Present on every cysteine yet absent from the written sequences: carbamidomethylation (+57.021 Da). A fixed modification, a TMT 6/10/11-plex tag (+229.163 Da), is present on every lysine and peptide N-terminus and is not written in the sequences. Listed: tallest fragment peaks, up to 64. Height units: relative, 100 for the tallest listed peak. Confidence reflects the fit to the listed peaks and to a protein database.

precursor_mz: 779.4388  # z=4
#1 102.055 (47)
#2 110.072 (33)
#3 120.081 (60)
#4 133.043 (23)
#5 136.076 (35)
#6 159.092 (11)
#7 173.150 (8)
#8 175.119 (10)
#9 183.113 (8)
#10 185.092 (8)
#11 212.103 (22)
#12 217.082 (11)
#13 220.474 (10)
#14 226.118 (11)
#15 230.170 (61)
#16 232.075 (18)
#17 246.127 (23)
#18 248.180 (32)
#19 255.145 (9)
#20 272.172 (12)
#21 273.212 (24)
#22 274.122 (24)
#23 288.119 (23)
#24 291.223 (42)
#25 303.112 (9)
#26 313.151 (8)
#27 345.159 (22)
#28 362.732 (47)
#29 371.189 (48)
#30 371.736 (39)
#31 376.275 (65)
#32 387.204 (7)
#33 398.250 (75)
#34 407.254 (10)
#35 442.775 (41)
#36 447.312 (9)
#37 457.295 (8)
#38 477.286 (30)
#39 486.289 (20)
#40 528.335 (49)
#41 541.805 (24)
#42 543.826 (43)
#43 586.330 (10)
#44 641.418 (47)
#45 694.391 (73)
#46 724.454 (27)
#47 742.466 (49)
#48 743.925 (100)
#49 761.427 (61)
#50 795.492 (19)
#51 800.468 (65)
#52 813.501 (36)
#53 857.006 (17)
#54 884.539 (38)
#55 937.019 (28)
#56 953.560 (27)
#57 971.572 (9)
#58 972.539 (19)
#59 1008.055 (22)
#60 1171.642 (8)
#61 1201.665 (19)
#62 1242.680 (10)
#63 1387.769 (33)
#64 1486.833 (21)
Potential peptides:
- INALTAASEAACLIVSVDETIKNPR | confident
PTMs: only the fixed ones
Precursor mass error: +3.2 ppm
Bond coverage: 18 of 24
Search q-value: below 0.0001
Source protein: T-complex protein 1 subunit eta (Cct7, P80313)
Protein positions: 500-524
Precursor neutral mass: 3113.726 Da
Annotated peaks:
#1 102.055 (47) imm E
#2 110.072 (33) ?
#3 120.081 (60) ?
#4 133.043 (23) imm C(cam)
#5 136.076 (35) ?
#6 159.092 (11) ?
#7 173.150 (8) ?
#8 175.119 (10) y1
#9 183.113 (8) ?
#10 185.092 (8) ?
#11 212.103 (22) int NP
#12 217.082 (11) int SE
#13 220.474 (10) ?
#14 226.118 (11) ?
#15 230.170 (61) cleaved tag
#16 232.075 (18) int AC
#17 246.127 (23) int CL-CO
#18 248.180 (32) ?
#19 255.145 (9) y2-NH3
#20 272.172 (12) y2
#21 273.212 (24) ?
#22 274.122 (24) int CL
#23 288.119 (23) int ASE
#24 291.223 (42) ?
#25 303.112 (9) int AAC
#26 313.151 (8) ?
#27 345.159 (22) int ACL
#28 362.732 (47) ?
#29 371.189 (48) ?
#30 371.736 (39) ?
#31 376.275 (65) ?
#32 387.204 (7) int CLI
#33 398.250 (75) ?
#34 407.254 (10) ?
#35 442.775 (41) ?
#36 447.312 (9) ?
#37 457.295 (8) b2
#38 477.286 (30) ?
#39 486.289 (20) ?
#40 528.335 (49) b3
#41 541.805 (24) ?
#42 543.826 (43) y7^2
#43 586.330 (10) ?
#44 641.418 (47) b4
#45 694.391 (73) y10^2
#46 724.454 (27) b5-H2O
#47 742.466 (49) b5
#48 743.925 (100) y11^2
#49 761.427 (61) ?
#50 795.492 (19) b6-H2O
#51 800.468 (65) y12^2
#52 813.501 (36) b6
#53 857.006 (17) y13^2
#54 884.539 (38) b7
#55 937.019 (28) y14^2
#56 953.560 (27) b8-H2O
#57 971.572 (9) b8
#58 972.539 (19) y15^2
#59 1008.055 (22) y16^2
#60 1171.642 (8) b10
#61 1201.665 (19) y8
#62 1242.680 (10) b11
#63 1387.769 (33) y10
#64 1486.833 (21) y11

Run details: The sample was taken from Mus musculus. Sample details: method: TMT labelled, phosphopeptide enrichment, LC-MS/MS. Protease: trypsin. Precursor fragmentation: HCD.